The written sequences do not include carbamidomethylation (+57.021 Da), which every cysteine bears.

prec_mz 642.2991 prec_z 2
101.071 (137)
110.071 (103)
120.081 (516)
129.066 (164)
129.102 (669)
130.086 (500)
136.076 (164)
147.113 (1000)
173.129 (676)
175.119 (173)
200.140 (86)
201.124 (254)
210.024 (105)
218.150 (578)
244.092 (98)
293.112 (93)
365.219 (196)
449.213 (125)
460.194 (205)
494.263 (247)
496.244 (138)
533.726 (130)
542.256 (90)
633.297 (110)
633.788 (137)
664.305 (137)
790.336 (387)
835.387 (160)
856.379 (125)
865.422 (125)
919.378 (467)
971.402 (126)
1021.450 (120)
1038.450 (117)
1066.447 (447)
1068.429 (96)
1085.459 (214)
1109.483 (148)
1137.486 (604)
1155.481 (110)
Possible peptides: {"YERPEDEFAK": "99%"}
Theoretical neutral mass: 1282.5830 Da | Precursor error: +0.5 ppm | Cleavages seen: 6 of 9 | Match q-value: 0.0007 | Protein match: glucuronosyltransferase (WBGene00091933, A0A2A6CZ85) | Organism: Pristionchus pacificus
Annotated peaks:
147.11	y(1)
218.15	y(2)
365.22	y(3)
494.26	y(4)
835.39	y(7)
496.24	y(8)^2
293.11	b(2)
449.21	b(3)
790.34	b(6)
919.38	b(7)
460.19	b(7)^2
1066.45	b(8)
533.73	b(8)^2
1137.49	b(9)
129.10	y(1)-H2O
130.09	y(1)-NH3
200.14	y(2)-H2O
201.12	y(2)-NH3
1038.45	a(8)
1109.48	a(9)
633.30	p-H2O^2
633.79	p-NH3^2
120.08	imm(F)
136.08	imm(Y)

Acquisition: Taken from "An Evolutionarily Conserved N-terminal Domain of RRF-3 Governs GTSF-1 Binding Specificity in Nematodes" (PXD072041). The study covers Caenorhabditis briggsae and Pristionchus pacificus. Digest: trypsin. Instrument = Q Exactive Plus; fragmentation = HCD.